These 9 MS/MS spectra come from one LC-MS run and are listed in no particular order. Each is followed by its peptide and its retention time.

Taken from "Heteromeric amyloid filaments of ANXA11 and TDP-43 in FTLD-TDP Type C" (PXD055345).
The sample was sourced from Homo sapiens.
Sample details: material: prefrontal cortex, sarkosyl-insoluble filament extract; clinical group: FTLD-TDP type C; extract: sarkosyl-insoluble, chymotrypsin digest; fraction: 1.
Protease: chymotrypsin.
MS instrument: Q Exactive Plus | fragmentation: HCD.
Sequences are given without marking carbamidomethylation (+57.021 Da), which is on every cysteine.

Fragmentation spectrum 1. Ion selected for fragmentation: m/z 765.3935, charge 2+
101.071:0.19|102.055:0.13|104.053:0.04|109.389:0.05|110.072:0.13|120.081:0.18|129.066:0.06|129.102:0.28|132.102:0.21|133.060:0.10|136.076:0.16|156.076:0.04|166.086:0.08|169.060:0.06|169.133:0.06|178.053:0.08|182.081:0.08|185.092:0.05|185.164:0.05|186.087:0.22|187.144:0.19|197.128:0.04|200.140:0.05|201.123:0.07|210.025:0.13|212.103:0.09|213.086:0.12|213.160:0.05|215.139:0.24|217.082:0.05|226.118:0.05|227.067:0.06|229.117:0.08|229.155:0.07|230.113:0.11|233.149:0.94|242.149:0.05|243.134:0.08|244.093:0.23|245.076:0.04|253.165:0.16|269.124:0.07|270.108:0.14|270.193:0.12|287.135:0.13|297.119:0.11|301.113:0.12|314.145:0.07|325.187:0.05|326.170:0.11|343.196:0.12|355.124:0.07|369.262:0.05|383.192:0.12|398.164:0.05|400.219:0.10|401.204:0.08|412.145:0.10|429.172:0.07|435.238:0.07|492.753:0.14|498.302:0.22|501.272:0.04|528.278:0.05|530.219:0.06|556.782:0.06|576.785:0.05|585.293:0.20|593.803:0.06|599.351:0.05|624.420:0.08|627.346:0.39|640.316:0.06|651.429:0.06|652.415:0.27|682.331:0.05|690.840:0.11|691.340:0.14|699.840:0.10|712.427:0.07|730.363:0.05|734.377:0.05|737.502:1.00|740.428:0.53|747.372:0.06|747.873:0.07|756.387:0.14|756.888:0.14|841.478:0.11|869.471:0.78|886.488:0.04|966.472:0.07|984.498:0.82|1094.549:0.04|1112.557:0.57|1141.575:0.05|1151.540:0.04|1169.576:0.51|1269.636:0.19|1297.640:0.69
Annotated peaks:
* 132.102 = y(1)
* 233.149 = y(2)
* 270.193 = b(2)
* 369.262 = b(3)
* 498.302 = b(4)
* 627.346 = b(5)
* 740.428 = b(6)
* 869.471 = b(7)
* 435.238 = b(7)²⁺
* 984.498 = b(8)
* 492.753 = b(8)²⁺
* 1112.557 = b(9)
* 556.782 = b(9)²⁺
* 1169.576 = b(10)
* 585.293 = b(10)²⁺
* 1297.640 = b(11)
* 699.840 = b(12)²⁺
* 215.139 = y(2)-H2O
* 343.196 = y(3)-H2O
* 400.219 = y(4)-H2O
* 401.204 = y(4)-NH3
* 528.278 = y(5)-H2O
* 253.165 = b(2)-NH3
* 1094.549 = b(9)-H2O
* 576.785 = b(10)-NH3²⁺
* 640.316 = b(11)-H2O²⁺
* 690.840 = b(12)-H2O²⁺
* 599.351 = a(5)
* 841.478 = a(7)
* 1269.636 = a(11)
* 756.387 = precursor-H2O²⁺
* 186.087 = int. QG
* 201.123 = int. VE-CO
* 212.103 = int. QT-H2O
* 217.082 = int. ED-CO
* 227.067 = int. ED-H2O
* 229.117 = int. VE
* 230.113 = int. QT
* 243.134 = int. EL
* 244.093 = int. DQ
* 245.076 = int. ED
* 269.124 = int. GQT-H2O
* 287.135 = int. GQT
* 301.113 = int. DQG
* 314.145 = int. QGQ
* 429.172 = int. DQGQ
* 101.071 = immonium Q
* 102.055 = immonium E
* 691.340 = b(12)-H2O²⁺ 13C
* 756.888 = precursor-H2O²⁺ 13C
Candidates, best first: {"LRVEELEDQGQTL": 0.99}
RT (min): 71.4

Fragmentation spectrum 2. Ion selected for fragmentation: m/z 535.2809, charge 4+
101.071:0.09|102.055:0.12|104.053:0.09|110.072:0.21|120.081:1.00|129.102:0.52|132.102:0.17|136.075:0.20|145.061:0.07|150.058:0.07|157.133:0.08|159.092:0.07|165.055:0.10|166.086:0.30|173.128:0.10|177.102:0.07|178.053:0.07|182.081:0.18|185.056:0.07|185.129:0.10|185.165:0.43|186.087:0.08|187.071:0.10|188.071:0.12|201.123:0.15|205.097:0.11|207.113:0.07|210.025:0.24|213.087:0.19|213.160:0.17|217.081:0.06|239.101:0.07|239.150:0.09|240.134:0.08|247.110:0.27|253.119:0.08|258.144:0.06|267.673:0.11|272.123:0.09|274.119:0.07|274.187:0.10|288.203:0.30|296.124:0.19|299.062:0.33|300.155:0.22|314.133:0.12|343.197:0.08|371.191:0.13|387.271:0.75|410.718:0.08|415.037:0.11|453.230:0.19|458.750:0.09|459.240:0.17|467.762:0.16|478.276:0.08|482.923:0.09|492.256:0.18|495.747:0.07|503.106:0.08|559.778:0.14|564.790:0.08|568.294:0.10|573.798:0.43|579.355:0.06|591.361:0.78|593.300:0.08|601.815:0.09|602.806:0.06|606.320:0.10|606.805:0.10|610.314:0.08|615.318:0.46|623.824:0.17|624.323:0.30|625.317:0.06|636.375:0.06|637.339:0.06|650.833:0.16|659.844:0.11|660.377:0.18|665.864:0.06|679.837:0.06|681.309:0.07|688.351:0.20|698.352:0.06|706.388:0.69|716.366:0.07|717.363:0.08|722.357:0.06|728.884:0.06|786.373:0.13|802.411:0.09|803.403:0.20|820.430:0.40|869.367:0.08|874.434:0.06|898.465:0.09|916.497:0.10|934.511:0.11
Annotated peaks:
* 132.102 = y(1)
* 288.203 = y(2)
* 387.271 = y(3)
* 267.673 = y(4)²⁺
* 591.361 = y(5)
* 706.388 = y(6)
* 820.430 = y(7)
* 410.718 = y(7)²⁺
* 602.806 = y(11)²⁺
* 213.160 = b(2)
* 579.355 = b(5)
* 934.511 = b(9)
* 467.762 = b(9)²⁺
* 573.798 = b(11)²⁺
* 624.323 = b(12)²⁺
* 659.844 = b(13)²⁺
* 803.403 = y(7)-NH3
* 874.434 = y(8)-NH3
* 916.497 = b(9)-H2O
* 458.750 = b(9)-H2O²⁺
* 564.790 = b(11)-H2O²⁺
* 615.318 = b(12)-H2O²⁺
* 650.833 = b(13)-H2O²⁺
* 185.165 = a(2)
* 177.102 = int. GF-CO
* 186.087 = int. AN
* 205.097 = int. GF
* 213.087 = int. PD
* 217.081 = int. DT
* 296.124 = int. PDT-H2O
* 314.133 = int. PDT
* 110.072 = immonium H
* 120.081 = immonium F
Candidates, best first: {"VLKHTGPNSPDTANDGFVRL": 0.99}
RT (min): 58.0

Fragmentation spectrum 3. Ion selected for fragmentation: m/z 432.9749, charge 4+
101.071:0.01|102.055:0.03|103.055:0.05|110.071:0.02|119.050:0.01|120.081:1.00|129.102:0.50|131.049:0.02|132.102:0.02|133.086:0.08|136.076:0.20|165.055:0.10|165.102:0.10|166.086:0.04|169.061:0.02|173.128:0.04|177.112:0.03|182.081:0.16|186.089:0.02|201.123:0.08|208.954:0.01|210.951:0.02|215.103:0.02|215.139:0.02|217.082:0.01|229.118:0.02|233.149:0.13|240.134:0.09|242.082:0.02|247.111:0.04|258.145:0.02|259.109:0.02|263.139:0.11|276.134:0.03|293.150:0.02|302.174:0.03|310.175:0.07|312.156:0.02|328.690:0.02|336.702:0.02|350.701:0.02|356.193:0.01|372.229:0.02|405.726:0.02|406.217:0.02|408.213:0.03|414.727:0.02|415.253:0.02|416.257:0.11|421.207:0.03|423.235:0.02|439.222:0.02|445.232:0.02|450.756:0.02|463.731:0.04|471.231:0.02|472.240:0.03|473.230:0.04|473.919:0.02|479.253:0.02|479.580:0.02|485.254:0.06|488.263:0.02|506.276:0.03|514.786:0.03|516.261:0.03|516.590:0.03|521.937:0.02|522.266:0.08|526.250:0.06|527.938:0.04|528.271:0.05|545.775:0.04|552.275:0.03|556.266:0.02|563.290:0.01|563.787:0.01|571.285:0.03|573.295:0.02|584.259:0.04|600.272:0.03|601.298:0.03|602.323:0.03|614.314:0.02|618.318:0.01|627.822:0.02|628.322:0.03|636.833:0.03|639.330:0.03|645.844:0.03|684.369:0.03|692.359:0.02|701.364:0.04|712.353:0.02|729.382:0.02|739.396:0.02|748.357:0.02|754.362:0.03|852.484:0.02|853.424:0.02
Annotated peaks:
* 182.081 = y(1)
* 310.175 = y(2)
* 439.222 = y(3)
* 526.250 = y(4)
* 639.330 = y(5)
* 754.362 = y(6)
* 853.424 = y(7)
* 485.254 = y(12)³⁺
* 527.938 = y(13)³⁺
* 276.134 = b(2)
* 748.357 = b(6)
* 488.263 = b(8)²⁺
* 545.775 = b(9)²⁺
* 602.323 = b(10)²⁺
* 293.150 = y(2)-NH3
* 421.207 = y(3)-H2O
* 259.109 = b(2)-NH3
* 479.253 = b(8)-H2O²⁺
* 636.833 = b(11)-H2O²⁺
* 173.128 = int. LS-CO
* 186.089 = int. QG
* 201.123 = int. LS
* 215.103 = int. VD
* 217.082 = int. SE
* 229.118 = int. DL
* 240.134 = int. EK-H2O
* 258.145 = int. EK
* 473.230 = int. GRCV
* 101.071 = immonium Q
* 102.055 = immonium E
* 120.081 = immonium F
* 136.076 = immonium Y
* 528.271 = y(13)³⁺ 13C
Candidates, best first: {"FQGRCVKVDLSEKY": 0.99}
RT (min): 49.5

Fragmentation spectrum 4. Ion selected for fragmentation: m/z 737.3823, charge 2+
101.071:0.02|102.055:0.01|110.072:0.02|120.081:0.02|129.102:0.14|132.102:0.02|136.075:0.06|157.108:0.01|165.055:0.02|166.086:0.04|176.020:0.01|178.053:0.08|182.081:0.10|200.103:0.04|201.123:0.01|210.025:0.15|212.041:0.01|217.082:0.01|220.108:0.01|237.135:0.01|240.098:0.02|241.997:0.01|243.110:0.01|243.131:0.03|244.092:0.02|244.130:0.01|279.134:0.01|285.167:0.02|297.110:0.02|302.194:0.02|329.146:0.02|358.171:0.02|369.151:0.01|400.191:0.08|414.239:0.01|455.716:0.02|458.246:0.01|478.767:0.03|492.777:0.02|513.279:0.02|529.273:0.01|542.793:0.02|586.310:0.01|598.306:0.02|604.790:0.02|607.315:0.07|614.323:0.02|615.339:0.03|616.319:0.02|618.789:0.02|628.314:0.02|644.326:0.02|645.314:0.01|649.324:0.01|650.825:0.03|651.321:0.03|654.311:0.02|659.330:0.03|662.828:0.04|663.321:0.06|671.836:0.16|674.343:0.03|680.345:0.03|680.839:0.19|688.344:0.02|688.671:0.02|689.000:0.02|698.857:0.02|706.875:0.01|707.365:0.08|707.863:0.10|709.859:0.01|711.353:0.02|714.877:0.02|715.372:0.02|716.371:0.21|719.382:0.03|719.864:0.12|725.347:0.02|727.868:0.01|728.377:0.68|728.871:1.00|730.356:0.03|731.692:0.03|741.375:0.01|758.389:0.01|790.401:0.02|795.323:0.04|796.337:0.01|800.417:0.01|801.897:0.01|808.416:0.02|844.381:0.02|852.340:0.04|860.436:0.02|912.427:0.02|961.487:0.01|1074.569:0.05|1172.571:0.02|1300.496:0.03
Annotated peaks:
* 132.102 = y(1)
* 674.343 = y(5)
* 961.487 = y(7)
* 1074.569 = y(8)
* 659.330 = y(10)²⁺
* 285.167 = b(2)
* 400.191 = b(3)
* 513.279 = b(4)
* 644.326 = b(5)
* 800.417 = b(6)
* 478.767 = b(7)²⁺
* 542.793 = b(8)²⁺
* 607.315 = b(9)²⁺
* 671.836 = b(10)²⁺
* 243.131 = y(2)-H2O
* 529.273 = y(8)-NH3²⁺
* 1172.571 = y(9)-NH3
* 650.825 = y(10)-NH3²⁺
* 598.306 = b(9)-H2O²⁺
* 662.828 = b(10)-H2O²⁺
* 663.321 = b(10)-NH3²⁺
* 728.377 = precursor-H2O²⁺
* 728.871 = precursor-NH3²⁺
* 244.092 = int. QD
* 101.071 = immonium Q
* 102.055 = immonium E
* 651.321 = y(10)-NH3²⁺ 13C
Candidates, best first: {"RQDLMRRQEEL": 0.99}
RT (min): 29.6

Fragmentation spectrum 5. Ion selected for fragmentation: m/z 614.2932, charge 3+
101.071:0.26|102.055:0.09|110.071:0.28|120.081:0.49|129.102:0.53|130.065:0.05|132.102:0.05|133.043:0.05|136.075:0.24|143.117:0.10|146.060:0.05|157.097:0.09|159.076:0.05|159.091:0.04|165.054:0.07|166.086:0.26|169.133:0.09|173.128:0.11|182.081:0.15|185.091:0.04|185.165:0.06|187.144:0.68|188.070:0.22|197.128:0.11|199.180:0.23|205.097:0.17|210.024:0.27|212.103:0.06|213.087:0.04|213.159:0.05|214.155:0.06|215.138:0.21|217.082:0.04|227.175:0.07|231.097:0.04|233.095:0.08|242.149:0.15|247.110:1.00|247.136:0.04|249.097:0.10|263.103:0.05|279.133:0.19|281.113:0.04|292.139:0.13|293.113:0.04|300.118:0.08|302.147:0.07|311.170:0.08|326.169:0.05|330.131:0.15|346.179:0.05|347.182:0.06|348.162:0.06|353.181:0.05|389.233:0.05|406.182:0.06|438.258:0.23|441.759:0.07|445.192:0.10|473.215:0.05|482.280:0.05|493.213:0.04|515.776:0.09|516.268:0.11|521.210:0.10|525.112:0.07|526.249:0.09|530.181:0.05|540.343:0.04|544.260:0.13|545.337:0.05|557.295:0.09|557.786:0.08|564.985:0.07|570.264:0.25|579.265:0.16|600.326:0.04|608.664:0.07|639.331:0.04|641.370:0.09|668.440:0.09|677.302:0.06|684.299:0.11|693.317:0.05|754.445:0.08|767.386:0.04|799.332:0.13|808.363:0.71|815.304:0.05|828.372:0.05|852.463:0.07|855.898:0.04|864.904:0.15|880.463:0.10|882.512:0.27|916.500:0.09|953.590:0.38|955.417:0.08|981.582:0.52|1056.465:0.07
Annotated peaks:
* 182.081 = y(1)
* 279.133 = y(2)
* 473.215 = y(4)
* 570.264 = y(5)
* 684.299 = y(6)
* 799.332 = y(7)
* 955.417 = y(9)
* 1056.465 = y(10)
* 215.138 = b(2)
* 445.192 = b(4)
* 544.260 = b(5)
* 197.128 = b(2)-H2O
* 526.249 = b(5)-H2O
* 639.331 = b(6)-H2O
* 767.386 = b(7)-H2O
* 187.144 = a(2)
* 292.139 = int. PGH
* 330.131 = int. DDV
* 406.182 = int. NPGH
* 101.071 = immonium Q
* 110.071 = immonium H
* 136.075 = immonium Y
Candidates, best first: {"TLDDVIQTGVDNPGHPY": 0.99}
RT (min): 81.0

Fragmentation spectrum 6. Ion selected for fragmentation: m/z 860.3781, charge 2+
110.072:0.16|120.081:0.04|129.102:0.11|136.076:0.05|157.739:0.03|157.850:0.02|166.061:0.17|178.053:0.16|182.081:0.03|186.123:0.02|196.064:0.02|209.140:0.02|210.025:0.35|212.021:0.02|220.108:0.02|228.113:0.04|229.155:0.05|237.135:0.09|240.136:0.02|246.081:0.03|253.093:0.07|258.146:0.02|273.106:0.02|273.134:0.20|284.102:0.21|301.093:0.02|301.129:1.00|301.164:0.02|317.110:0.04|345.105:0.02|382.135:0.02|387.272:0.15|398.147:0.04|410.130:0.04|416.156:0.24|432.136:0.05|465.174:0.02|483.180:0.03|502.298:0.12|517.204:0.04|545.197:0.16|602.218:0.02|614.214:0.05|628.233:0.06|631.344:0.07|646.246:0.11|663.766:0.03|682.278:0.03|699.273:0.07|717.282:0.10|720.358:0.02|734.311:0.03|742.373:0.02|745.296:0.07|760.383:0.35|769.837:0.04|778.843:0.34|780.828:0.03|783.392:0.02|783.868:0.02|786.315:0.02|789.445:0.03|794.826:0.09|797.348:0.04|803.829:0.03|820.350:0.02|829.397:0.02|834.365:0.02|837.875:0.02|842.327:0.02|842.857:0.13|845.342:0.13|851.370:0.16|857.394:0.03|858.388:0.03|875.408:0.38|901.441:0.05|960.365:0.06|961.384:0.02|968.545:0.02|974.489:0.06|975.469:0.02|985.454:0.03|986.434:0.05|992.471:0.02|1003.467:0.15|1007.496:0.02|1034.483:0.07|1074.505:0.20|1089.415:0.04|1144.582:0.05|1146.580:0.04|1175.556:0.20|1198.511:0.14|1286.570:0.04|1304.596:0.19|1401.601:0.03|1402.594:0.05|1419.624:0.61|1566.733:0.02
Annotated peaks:
* 387.272 = y(3)
* 502.298 = y(4)
* 631.344 = y(5)
* 760.383 = y(6)
* 875.408 = y(7)
* 1003.467 = y(8)
* 1074.505 = y(9)
* 1175.556 = y(10)
* 1304.596 = y(11)
* 1419.624 = y(12)
* 778.843 = y(13)²⁺
* 301.129 = b(2)
* 416.156 = b(3)
* 545.197 = b(4)
* 646.246 = b(5)
* 717.282 = b(6)
* 845.342 = b(7)
* 960.365 = b(8)
* 1089.415 = b(9)
* 745.296 = b(12)²⁺
* 794.826 = b(13)²⁺
* 742.373 = y(6)-H2O
* 857.394 = y(7)-H2O
* 858.388 = y(7)-NH3
* 985.454 = y(8)-H2O
* 986.434 = y(8)-NH3
* 1401.601 = y(12)-H2O
* 1402.594 = y(12)-NH3
* 769.837 = y(13)-H2O²⁺
* 398.147 = b(3)-H2O
* 628.233 = b(5)-H2O
* 699.273 = b(6)-H2O
* 786.315 = b(13)-NH3²⁺
* 273.134 = a(2)
* 517.204 = a(4)
* 851.370 = precursor-H2O²⁺
* 253.093 = int. HD
* 382.135 = int. HDE
* 483.180 = int. HDET
* 110.072 = immonium H
* 136.076 = immonium Y
Candidates, best first: {"YHDETAQDEEDRVL": 0.99}
RT (min): 36.2

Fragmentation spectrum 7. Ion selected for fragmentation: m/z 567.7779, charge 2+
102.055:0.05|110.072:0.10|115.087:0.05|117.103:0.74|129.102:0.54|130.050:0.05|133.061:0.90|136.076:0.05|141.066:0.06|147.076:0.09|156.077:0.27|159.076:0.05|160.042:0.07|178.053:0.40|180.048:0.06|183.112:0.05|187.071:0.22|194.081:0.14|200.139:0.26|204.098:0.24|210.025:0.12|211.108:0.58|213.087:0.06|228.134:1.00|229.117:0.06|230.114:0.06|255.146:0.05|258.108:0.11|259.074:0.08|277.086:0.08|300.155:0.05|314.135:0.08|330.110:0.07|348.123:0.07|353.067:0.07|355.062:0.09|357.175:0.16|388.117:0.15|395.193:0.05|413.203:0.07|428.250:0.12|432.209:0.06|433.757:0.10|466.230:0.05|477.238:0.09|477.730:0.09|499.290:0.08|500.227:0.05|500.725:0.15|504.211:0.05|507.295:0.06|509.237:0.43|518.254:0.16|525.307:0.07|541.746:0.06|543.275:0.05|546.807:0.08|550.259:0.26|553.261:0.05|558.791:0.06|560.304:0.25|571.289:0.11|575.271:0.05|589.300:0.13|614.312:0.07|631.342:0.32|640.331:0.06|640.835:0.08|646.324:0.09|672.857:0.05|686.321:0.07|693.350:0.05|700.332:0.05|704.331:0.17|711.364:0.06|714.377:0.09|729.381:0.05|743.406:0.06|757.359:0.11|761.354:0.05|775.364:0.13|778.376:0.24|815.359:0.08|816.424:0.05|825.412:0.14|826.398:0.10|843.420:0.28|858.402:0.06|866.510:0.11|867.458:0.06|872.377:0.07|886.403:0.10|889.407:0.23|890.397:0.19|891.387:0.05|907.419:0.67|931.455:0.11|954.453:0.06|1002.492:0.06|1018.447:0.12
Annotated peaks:
* 133.061 = y(1)
* 204.098 = y(2)
* 432.209 = y(4)
* 560.304 = y(5)
* 631.342 = y(6)
* 778.376 = y(7)
* 907.419 = y(8)
* 228.134 = b(2)
* 357.175 = b(3)
* 504.211 = b(4)
* 816.424 = b(7)
* 931.455 = b(8)
* 466.230 = b(8)²⁺
* 1002.492 = b(9)
* 187.071 = y(2)-NH3
* 543.275 = y(5)-NH3
* 614.312 = y(6)-NH3
* 714.377 = y(7)-CH4SO
* 761.354 = y(7)-NH3
* 843.420 = y(8)-CH4SO
* 889.407 = y(8)-H2O
* 890.397 = y(8)-NH3
* 1018.447 = y(9)-NH3
* 509.237 = y(9)-H2O²⁺
* 211.108 = b(2)-NH3
* 686.321 = b(6)-NH3
* 867.458 = b(8)-CH4SO
* 200.139 = a(2)
* 229.117 = int. LD
* 230.114 = int. QE-CO
* 258.108 = int. QE
* 259.074 = int. EM(ox)-H2O
* 277.086 = int. EM(ox)
* 300.155 = int. LDA
* 330.110 = int. EM(ox)A-H2O
* 348.123 = int. EM(ox)A
* 428.250 = int. AKLD
* 102.055 = immonium E
Candidates, best first: {"VQEM(ox)AKLDAN": 0.99}
RT (min): 18.5

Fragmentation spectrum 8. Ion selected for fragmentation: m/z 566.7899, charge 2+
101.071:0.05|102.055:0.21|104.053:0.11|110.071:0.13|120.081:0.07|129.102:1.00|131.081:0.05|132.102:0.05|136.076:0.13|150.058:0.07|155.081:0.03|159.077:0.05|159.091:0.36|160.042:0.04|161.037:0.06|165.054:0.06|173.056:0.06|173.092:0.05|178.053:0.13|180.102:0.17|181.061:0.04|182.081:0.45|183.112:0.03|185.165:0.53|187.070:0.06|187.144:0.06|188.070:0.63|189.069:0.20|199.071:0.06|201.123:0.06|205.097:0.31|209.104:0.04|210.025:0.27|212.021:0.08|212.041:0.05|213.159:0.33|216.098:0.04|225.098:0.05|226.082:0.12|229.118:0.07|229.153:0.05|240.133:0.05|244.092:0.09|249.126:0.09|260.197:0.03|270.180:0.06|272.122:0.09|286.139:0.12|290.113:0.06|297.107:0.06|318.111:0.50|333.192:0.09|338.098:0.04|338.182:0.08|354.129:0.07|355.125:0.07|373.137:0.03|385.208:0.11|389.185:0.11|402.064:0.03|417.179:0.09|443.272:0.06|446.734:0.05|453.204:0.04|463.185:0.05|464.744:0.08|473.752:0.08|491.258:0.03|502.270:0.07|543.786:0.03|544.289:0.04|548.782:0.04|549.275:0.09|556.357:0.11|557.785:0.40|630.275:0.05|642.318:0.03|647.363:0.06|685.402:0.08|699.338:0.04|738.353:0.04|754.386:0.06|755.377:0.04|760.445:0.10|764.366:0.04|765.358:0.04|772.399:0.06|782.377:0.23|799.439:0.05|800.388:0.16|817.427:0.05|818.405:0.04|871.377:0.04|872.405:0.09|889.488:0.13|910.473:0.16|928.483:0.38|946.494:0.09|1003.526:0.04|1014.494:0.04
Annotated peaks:
* 205.097 = y(1)
* 333.192 = y(2)
* 491.258 = y(4)
* 647.363 = y(5)
* 760.445 = y(6)
* 889.488 = y(7)
* 1003.526 = y(8)
* 502.270 = y(8)²⁺
* 244.092 = b(2)
* 373.137 = b(3)
* 642.318 = b(5)
* 699.338 = b(6)
* 800.388 = b(7)
* 928.483 = b(8)
* 464.744 = b(8)²⁺
* 226.082 = b(2)-H2O
* 355.125 = b(3)-H2O
* 782.377 = b(7)-H2O
* 910.473 = b(8)-H2O
* 102.055 = a(1)
* 216.098 = a(2)
* 557.785 = precursor-H2O²⁺
* 443.272 = int. RGTK
* 159.091 = immonium W
Candidates, best first: {"ENELRGTKW": 0.99}
RT (min): 34.3

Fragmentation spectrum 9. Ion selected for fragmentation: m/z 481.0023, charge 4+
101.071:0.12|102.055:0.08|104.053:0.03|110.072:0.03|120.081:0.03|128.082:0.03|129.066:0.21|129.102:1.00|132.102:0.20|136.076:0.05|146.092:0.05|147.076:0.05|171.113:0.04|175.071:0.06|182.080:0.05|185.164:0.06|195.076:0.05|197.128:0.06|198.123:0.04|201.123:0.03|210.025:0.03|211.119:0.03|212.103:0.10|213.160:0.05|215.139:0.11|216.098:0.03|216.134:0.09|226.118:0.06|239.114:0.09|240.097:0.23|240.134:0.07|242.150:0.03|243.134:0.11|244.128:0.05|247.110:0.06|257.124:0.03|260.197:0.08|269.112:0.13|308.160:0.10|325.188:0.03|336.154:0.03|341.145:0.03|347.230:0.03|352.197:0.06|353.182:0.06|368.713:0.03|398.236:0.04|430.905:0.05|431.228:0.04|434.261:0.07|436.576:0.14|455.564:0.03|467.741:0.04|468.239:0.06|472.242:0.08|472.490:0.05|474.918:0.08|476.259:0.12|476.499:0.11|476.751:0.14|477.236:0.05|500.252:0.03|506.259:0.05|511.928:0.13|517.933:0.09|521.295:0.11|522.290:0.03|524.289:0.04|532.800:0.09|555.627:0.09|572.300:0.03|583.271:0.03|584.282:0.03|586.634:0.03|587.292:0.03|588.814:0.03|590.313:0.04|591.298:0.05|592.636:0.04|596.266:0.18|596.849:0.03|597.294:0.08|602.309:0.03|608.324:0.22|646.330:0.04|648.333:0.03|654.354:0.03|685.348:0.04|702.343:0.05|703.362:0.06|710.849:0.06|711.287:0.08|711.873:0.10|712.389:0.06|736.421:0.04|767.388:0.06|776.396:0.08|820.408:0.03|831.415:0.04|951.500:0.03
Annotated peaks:
* 132.102 = y(1)
* 260.197 = y(2)
* 347.230 = y(3)
* 434.261 = y(4)
* 521.295 = y(5)
* 608.324 = y(6)
* 736.421 = y(7)
* 368.713 = y(7)²⁺
* 951.500 = y(9)
* 476.259 = y(9)²⁺
* 532.800 = y(10)²⁺
* 596.849 = y(11)²⁺
* 398.236 = y(11)³⁺
* 654.354 = y(12)²⁺
* 436.576 = y(12)³⁺
* 711.873 = y(13)²⁺
* 474.918 = y(13)³⁺
* 776.396 = y(14)²⁺
* 517.933 = y(14)³⁺
* 555.627 = y(15)³⁺
* 257.124 = b(2)
* 597.294 = b(16)³⁺
* 590.313 = y(6)-H2O
* 591.298 = y(6)-NH3
* 467.741 = y(9)-NH3²⁺
* 524.289 = y(10)-NH3²⁺
* 703.362 = y(13)-NH3²⁺
* 767.388 = y(14)-H2O²⁺
* 239.114 = b(2)-H2O
* 240.097 = b(2)-NH3
* 352.197 = b(3)-H2O
* 353.182 = b(3)-NH3
* 596.266 = b(5)-H2O
* 711.287 = b(6)-H2O
* 477.236 = b(8)-NH3²⁺
* 584.282 = b(10)-H2O²⁺
* 648.333 = b(11)-H2O²⁺
* 101.071 = a(1)
* 476.499 = precursor-H2O⁴⁺
* 476.751 = precursor-NH3⁴⁺
* 147.076 = int. SS-CO
* 175.071 = int. SS
* 198.123 = int. KS-H2O
* 201.123 = int. LS
* 215.139 = int. LE-CO
* 216.098 = int. SQ
* 216.134 = int. KS
* 242.150 = int. QL
* 243.134 = int. LE
* 244.128 = int. DK
* 472.242 = int. DDKL
* 102.055 = immonium E
Candidates, best first: {"QQLEDDKLSQKSSSSKL": 0.99}
RT (min): 28.7